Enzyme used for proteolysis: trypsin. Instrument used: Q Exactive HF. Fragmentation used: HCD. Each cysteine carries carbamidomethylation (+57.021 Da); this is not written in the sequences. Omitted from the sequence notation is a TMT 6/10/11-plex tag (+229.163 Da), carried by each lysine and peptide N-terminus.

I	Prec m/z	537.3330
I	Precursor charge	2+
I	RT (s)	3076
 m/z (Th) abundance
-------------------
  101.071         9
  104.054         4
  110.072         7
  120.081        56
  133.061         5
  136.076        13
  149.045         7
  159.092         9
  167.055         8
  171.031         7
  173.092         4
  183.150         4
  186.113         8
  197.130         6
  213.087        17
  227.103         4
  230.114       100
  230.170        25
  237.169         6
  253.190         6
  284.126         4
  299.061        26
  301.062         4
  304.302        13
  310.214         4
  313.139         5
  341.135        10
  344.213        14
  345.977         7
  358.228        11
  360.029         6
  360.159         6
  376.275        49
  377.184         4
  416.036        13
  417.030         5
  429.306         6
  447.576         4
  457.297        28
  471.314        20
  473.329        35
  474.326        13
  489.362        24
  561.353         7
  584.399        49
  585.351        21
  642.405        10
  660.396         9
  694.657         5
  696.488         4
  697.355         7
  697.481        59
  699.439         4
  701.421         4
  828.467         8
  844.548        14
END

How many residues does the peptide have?
Residue count: 7.

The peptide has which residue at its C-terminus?
The residue is asparagine (N).

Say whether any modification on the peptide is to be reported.
Nope.

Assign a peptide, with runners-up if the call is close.
QLLLFPN
Confidence: confident, 98%

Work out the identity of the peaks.
230.114 is y2, 697.481 is b4, 120.081 is imm(F), 584.399 is b3, 230.170 is tag ion, 471.314 is b2, 213.087 is y2-NH3, 844.548 is b5, 358.228 is b1, 101.071 is imm(Q), 360.159 is y3-NH3, 133.061 is y1, 377.184 is y3

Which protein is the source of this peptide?
RAF proto-oncogene serine/threonine-protein kinase (Raf1, P11345), residues 192 to 198.

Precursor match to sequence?
The calculated m/z comes out at 537.3315, for an error of +2.9 ppm.